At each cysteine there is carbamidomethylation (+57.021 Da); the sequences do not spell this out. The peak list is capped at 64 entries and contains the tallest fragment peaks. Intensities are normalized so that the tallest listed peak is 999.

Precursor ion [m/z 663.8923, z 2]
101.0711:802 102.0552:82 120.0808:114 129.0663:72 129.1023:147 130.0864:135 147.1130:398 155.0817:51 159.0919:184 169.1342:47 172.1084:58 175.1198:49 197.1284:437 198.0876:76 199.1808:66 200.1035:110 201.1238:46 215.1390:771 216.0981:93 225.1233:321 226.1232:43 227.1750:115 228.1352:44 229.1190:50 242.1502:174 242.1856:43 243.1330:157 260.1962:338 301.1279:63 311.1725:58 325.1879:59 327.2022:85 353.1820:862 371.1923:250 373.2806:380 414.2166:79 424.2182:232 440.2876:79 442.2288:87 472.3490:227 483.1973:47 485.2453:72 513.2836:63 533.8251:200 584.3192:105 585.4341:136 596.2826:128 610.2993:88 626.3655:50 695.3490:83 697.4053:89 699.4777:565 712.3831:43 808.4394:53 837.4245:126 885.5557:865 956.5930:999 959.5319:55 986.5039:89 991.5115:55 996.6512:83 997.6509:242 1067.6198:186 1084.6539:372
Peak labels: 147.11 is y1 | 260.20 is y2 | 373.28 is y3 | 472.35 is y4 | 585.43 is y5 | 699.48 is y6 | 885.56 is y7 | 956.59 is y8 | 1084.65 is y9 | 243.13 is b2 | 371.19 is b3 | 442.23 is b4 | 129.10 is y1-H2O | 130.09 is y1-NH3 | 242.19 is y2-H2O | 1067.62 is y9-NH3 | 225.12 is b2-H2O | 353.18 is b3-H2O | 424.22 is b4-H2O | 610.30 is b5-H2O | 837.42 is b7-H2O | 102.06 is a1 | 215.14 is a2 | 172.11 is int. QA-CO | 199.18 is int. IL-CO | 200.10 is int. QA | 227.18 is int. IL | 228.14 is int. NL | 242.15 is int. LQ | 301.13 is int. WN | 327.20 is int. NLV | 414.22 is int. WNL | 440.29 is int. NLVI | 513.28 is int. WNLV | 101.07 is imm. Q | 159.09 is imm. W
Top candidate: ELQAWNLVILK, 0.65 / ELQAWNLVLLK, 0.35
Neutral mass: 1325.770 Da

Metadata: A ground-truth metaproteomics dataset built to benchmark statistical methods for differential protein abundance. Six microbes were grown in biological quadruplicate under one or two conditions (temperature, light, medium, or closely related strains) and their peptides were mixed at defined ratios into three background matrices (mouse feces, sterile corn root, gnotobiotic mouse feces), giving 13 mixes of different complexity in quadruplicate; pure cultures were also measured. The peptides come from proteins digested with trypsin. Instrument used: Orbitrap Exploris 480. Fragmentation used: HCD.